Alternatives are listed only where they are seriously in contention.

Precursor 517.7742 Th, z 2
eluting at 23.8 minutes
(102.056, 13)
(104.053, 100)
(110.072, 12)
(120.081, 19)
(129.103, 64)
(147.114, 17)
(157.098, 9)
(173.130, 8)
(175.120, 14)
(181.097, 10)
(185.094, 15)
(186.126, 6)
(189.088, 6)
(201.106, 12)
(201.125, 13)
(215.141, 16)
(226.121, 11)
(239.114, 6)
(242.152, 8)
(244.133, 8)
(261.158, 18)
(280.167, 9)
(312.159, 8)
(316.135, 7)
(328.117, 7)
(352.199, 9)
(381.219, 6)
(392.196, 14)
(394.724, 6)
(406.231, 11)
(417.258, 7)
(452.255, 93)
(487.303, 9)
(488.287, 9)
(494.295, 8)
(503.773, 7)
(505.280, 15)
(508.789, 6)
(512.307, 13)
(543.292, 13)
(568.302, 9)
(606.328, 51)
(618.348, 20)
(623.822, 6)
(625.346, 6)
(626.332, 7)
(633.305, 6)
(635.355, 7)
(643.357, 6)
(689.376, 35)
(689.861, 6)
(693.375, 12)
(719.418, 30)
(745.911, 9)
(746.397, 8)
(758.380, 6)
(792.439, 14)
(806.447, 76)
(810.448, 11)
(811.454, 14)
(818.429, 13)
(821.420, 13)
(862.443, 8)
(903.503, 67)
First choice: MPSITLMNK
Confidence: firm
PTMs: none | Theoretical neutral mass: 1033.5300 Da | Cleavages seen: 8 of 8 | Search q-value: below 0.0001 | Protein: RNAP delta factor (DEACI_0385, A0A8S0W1R3)
Annotation:
147.114 y1 +K
261.158 y2 +N
392.196 y3 +M
505.280 y4 +L
606.328 y5 +T
719.418 y6 +I
806.447 y7 +S
903.503 y8 +P
452.255 y8²⁺
316.135 b3 +MPS
643.357 b6 +ITL
129.103 y1-H2O
244.133 y2-NH3
394.724 y7-H2O²⁺
625.346 b6-H2O
201.106 a2
157.098 internal-PS-CO
173.130 internal-SI-CO
185.094 internal-PS
201.125 internal-SI
215.141 internal-IT
104.053 imm. M

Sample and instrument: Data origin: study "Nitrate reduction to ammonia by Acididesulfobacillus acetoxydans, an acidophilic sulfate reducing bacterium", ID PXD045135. The sample material stems from Acididesulfobacillus acetoxydans. Experimental condition: strain: DSM 29876; material: cells; medium: anoxic basal medium with glycerol and yeast extract; time: mid-exponential phase; treatment: sulfate as electron acceptor (20 mM sulfate). Protein cleavage by trypsin. For these measurements the instrument was Orbitrap Exploris 480 and fragmentation was done by HCD.